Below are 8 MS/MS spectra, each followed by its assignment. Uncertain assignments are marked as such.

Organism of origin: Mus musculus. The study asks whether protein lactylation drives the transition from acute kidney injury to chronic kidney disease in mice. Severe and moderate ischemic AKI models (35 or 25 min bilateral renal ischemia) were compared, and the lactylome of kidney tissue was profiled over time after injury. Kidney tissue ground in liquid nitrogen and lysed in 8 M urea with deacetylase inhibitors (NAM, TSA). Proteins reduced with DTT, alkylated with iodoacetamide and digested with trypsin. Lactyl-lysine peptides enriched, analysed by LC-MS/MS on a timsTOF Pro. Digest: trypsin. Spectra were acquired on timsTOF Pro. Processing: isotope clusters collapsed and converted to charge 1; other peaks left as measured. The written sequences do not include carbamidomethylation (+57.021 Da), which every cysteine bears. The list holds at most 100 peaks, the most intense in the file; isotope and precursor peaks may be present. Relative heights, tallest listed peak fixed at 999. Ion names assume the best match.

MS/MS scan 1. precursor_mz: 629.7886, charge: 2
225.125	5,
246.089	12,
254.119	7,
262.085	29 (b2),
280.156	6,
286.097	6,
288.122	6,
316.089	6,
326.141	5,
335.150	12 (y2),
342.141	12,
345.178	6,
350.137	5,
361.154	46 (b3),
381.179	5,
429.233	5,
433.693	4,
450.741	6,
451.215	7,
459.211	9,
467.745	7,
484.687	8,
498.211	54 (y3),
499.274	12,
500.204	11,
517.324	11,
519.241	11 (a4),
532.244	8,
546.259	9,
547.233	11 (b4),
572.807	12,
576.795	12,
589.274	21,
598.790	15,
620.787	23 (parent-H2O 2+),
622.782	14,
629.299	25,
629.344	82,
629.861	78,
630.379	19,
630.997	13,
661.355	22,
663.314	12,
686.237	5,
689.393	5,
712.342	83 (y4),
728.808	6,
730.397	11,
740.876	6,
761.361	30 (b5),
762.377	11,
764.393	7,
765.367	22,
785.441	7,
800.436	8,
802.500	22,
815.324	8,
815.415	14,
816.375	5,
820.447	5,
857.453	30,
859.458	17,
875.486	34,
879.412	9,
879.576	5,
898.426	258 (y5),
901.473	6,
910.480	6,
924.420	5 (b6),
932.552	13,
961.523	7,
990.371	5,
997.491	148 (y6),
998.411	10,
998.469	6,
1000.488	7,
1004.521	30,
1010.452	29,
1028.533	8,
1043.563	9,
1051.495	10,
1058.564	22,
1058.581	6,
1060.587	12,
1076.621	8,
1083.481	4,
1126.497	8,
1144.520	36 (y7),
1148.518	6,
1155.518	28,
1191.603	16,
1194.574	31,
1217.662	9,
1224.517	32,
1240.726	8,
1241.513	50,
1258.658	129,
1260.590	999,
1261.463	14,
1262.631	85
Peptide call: NM(ox)VWK(hib)YCR
Posterior probability: 0.90
PTMs: oxidation on M2 and hydroxyisobutyrylation on K5; Molecular formula: C55H83N15O15S2; Bonds covered: 6 of 7; Stretches of unproven order: C7-R8

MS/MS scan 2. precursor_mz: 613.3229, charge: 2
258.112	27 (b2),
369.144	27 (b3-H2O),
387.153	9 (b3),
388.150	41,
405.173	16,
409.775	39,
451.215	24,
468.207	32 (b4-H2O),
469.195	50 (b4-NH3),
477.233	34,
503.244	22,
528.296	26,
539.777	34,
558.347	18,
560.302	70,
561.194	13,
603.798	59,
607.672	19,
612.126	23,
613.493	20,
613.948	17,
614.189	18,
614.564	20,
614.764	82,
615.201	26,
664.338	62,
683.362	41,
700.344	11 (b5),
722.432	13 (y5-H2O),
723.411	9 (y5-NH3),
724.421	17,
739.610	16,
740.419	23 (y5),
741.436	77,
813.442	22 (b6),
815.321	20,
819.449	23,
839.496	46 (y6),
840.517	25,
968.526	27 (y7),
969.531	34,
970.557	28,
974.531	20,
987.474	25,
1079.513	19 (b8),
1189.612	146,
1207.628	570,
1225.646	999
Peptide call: EQEVK(hib)LEHK
Posterior probability: 0.40
Could also be: something else (0.60)

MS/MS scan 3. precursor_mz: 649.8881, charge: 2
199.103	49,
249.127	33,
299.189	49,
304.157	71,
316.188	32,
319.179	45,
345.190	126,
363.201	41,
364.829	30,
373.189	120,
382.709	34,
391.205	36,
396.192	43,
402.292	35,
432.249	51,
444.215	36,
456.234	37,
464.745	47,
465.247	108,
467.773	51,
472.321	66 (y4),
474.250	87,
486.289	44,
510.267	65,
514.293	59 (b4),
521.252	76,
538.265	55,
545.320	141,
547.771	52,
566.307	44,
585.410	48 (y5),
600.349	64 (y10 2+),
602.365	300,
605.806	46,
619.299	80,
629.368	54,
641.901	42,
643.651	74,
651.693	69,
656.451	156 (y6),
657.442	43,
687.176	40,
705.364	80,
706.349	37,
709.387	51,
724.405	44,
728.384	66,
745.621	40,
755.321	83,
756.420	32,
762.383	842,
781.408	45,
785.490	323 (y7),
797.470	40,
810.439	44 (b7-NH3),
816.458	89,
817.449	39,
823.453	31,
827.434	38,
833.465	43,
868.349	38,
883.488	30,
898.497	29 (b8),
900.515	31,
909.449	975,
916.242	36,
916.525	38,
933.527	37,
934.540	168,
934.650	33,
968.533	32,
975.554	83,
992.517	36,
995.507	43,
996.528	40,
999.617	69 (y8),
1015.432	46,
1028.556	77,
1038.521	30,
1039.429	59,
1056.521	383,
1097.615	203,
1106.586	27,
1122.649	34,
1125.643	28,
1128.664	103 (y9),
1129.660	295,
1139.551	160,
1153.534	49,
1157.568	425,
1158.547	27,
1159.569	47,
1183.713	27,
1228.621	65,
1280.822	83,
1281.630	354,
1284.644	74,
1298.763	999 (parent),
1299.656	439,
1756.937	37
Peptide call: VAEK(hib)EALALLR
Posterior probability: 0.40
Could also be: something else (0.60)

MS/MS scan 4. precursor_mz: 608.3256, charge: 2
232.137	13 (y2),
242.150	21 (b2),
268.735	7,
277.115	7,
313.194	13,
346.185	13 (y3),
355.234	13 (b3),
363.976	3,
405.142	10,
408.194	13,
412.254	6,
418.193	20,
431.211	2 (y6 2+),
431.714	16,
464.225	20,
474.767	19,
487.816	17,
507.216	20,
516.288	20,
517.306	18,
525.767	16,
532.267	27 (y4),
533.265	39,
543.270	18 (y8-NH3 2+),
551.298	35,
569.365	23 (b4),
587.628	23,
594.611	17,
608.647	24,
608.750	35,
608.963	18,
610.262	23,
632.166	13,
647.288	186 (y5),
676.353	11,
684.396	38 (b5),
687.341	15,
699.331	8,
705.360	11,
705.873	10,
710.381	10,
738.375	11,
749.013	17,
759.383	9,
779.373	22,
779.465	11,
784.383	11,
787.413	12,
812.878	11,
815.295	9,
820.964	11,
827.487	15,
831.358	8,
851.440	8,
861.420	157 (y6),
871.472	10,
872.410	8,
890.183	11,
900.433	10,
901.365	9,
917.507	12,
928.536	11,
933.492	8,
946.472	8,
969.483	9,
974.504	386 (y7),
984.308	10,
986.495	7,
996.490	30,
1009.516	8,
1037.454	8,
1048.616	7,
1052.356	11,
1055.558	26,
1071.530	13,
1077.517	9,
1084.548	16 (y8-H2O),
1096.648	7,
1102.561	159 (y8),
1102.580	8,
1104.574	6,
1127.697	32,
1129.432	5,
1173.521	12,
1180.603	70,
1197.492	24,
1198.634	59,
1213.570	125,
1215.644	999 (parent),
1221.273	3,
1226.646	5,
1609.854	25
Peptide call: IQLK(hib)DWNGR
Posterior probability: 0.90
PTMs: hydroxyisobutyrylation on K4; Molecular formula: C54H86N16O16; Bonds covered: 7 of 8; Stretches of unproven order: G8-R9

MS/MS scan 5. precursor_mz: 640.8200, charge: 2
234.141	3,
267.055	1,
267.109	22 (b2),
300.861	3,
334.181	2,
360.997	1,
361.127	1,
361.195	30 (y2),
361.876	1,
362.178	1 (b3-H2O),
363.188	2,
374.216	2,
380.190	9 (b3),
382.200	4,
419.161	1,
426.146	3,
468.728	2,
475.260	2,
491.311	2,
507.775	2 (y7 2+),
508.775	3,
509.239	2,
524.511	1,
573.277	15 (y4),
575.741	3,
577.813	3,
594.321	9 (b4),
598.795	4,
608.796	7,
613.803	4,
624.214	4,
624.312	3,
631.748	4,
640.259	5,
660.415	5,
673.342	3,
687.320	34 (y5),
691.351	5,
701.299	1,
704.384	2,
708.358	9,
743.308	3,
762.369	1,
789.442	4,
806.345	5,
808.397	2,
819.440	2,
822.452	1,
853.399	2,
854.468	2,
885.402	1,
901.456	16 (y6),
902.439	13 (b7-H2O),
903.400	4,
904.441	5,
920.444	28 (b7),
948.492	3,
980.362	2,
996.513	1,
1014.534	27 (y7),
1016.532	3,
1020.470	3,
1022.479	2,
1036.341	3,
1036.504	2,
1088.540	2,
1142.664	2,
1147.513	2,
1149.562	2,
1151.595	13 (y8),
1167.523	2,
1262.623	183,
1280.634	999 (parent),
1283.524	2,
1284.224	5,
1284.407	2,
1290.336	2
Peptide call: EHIK(hib)NPDWR
Posterior probability: 0.40
Could also be: something else (0.60)

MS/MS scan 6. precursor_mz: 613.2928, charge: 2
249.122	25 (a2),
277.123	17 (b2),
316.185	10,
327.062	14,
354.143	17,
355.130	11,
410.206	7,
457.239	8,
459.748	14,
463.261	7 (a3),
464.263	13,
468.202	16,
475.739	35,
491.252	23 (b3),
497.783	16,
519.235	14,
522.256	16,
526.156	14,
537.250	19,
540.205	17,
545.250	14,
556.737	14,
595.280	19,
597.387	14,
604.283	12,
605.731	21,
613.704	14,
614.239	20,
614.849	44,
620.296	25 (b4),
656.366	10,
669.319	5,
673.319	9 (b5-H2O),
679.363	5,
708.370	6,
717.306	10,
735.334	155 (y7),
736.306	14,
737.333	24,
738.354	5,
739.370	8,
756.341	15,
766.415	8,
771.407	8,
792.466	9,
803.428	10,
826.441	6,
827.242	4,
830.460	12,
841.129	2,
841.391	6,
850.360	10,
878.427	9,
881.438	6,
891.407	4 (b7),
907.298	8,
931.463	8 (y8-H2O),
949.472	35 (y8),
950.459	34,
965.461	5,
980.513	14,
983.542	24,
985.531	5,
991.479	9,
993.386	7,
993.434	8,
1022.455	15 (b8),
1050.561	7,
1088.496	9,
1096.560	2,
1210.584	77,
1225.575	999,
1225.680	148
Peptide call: FEK(hib)EAAEMGK
Posterior probability: 0.40
Could also be: something else (0.60)

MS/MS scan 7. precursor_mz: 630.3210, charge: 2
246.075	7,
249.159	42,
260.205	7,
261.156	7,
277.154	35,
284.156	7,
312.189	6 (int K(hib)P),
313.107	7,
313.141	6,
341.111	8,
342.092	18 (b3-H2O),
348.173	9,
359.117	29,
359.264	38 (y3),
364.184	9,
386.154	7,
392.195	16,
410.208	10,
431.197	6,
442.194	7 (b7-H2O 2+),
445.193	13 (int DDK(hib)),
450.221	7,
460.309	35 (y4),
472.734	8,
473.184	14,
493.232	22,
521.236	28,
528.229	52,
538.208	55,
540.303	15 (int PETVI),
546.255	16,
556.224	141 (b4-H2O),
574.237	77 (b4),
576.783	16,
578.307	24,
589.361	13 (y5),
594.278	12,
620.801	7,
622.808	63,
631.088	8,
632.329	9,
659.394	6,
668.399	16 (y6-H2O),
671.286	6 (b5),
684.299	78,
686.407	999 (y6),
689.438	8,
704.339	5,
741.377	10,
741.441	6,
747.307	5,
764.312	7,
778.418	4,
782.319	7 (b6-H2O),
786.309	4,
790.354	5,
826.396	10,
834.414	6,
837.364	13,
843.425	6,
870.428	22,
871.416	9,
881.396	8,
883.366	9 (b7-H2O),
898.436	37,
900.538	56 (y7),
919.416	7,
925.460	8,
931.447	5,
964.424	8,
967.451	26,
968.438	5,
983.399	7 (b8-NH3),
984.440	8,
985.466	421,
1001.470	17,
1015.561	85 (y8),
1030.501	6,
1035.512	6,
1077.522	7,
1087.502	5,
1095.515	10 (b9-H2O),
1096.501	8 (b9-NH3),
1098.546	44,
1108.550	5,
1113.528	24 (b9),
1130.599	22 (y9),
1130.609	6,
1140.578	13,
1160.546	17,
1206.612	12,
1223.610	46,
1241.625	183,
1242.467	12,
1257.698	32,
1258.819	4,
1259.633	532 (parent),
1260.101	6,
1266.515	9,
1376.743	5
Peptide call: EDDK(hib)PETVIK
Posterior probability: 0.90
PTMs: hydroxyisobutyrylation on K4; Molecular formula: C54H90N12O22; Bonds covered: 8 of 9; Stretches of unproven order: V8-I9

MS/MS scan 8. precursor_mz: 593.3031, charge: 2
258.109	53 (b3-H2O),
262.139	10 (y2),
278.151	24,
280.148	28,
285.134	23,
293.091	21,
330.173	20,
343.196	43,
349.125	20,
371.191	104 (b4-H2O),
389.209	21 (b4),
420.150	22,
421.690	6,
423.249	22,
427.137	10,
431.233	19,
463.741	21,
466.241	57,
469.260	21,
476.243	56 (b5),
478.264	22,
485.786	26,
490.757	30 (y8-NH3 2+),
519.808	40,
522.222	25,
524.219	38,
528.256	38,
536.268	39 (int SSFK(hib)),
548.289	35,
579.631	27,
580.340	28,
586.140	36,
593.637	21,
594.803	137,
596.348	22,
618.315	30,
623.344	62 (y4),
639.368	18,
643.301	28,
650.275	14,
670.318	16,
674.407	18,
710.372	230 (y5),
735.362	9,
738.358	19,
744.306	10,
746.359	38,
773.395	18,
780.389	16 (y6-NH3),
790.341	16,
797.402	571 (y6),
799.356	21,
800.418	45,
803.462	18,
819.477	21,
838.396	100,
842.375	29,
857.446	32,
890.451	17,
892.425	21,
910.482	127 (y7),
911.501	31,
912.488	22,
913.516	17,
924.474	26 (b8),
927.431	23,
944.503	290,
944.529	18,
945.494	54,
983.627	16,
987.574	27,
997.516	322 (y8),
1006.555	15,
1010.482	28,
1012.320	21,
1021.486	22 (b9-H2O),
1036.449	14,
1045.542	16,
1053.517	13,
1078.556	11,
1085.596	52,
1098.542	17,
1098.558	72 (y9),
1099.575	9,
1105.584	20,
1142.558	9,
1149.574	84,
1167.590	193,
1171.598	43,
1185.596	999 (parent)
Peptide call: STSISSFK(hib)DK
Posterior probability: 0.80
Could also be: STSISSFKDK(hib) (0.10)
Positional isomers that this scan does not fully resolve.